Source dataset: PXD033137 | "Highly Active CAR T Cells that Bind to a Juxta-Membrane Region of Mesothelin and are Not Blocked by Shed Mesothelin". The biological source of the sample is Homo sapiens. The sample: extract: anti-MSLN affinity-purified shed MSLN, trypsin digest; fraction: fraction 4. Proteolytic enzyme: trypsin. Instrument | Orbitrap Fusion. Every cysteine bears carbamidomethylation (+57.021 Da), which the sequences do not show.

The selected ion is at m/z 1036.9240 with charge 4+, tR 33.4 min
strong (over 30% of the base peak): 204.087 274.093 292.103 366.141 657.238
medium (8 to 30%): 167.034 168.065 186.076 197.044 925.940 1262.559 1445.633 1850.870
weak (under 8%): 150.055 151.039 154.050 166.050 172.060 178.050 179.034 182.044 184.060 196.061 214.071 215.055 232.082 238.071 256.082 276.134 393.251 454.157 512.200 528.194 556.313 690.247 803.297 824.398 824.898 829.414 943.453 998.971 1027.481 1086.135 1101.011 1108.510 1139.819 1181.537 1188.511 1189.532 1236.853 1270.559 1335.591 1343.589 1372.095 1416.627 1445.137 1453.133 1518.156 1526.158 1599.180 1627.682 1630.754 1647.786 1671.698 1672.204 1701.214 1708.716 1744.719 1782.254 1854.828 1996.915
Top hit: LAFQNMNGSEYFVK with an N-glycan of about 2497 Da, composition not settled (confidence 90%)
Neutral mass: 4143.667 Da
Fragment annotation: ox HexNAc = 204.087 | ox HexHexNAc = 366.141 | ox HexNAc-2H2O = 168.065 | ox HexNAc-H2O = 186.076 | Y1 = 1850.870 | Y1++ = 925.940 | y12-H2O = 1445.633 | ox Hex2HexNAc = 528.194 | Y4++ = 1189.532 | ox HexHexNAcFuc = 512.200 | Y0 = 1647.786 | Y1+Fuc++ = 998.971 | Y2++ = 1027.481 | Y3++ = 1108.510 | Y1+Fuc = 1996.915 | Y0++ iso1 = 824.898 | y7 = 829.414 | Y5++ = 1270.559 | Y0++ = 824.398 | y4 = 556.313 | y3 = 393.251 | y8 = 943.453